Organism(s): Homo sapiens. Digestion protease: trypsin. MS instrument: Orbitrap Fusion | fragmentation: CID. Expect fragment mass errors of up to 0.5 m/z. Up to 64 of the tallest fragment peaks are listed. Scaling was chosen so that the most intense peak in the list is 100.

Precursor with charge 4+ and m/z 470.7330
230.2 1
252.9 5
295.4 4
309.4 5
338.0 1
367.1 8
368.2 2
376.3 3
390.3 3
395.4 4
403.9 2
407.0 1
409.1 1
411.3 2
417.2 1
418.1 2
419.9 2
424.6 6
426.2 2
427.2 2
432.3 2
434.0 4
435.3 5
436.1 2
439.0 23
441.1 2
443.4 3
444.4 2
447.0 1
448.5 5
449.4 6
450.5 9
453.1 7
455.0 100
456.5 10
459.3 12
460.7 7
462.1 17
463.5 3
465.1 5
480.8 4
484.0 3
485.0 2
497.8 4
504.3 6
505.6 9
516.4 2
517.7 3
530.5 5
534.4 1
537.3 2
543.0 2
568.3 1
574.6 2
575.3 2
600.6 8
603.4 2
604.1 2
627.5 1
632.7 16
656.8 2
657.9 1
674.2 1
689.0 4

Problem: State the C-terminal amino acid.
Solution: R, that is, arginine.

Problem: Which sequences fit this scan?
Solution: {"(tmt)-HHIDDLVM(ox)HM(ox)SQR": 0.99}

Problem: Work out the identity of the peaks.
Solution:
mz,ion
367.1,b1+ or b4++
390.3,y3+
504.3,b2+
505.6,y12+++
537.3,y4+
632.7,y10++

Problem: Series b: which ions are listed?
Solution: b2.

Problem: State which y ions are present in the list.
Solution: y3, y4, y10 and y12.